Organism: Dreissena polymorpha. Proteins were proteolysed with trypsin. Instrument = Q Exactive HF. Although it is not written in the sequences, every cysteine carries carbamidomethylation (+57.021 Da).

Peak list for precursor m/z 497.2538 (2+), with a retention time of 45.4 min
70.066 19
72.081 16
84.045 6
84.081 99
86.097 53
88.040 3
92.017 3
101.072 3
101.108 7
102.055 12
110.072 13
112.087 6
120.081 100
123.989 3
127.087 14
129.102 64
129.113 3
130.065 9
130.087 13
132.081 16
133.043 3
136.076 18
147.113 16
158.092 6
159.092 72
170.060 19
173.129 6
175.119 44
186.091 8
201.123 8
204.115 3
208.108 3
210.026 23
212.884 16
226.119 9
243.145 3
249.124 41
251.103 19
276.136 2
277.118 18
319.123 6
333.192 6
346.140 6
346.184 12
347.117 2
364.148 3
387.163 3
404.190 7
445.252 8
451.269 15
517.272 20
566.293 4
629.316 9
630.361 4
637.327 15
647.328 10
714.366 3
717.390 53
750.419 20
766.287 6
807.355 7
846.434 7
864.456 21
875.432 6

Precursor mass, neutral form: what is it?
Multiplying (m/z − 1.00728) by 2 gives a neutral mass of 992.493 Da.

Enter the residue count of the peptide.
The peptide has 8 residues.

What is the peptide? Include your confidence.
1) FESIINDR: 99%

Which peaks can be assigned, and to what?
imm(E-H2O) at 84.045, imm(L/I) at 86.097, imm(D) at 88.040, imm(E) at 102.055, imm(R-NH3) at 112.087, imm(F) at 120.081, imm(R) at 129.113, y1-NH3 at 158.092, y1 at 175.119, a2 at 249.124, b2 at 277.118, b3-H2O at 346.140, b3 at 364.148, y3-NH3 at 387.163, y3 at 404.190, y4 at 517.272, y5 at 630.361, y6 at 717.390, y7 at 846.434
Probable co-eluting peptide: KNIADYLR [z=2] - b2 at 243.145, y3 at 451.269, y4 at 566.293, y5 at 637.327, y6 at 750.419, y7 at 864.456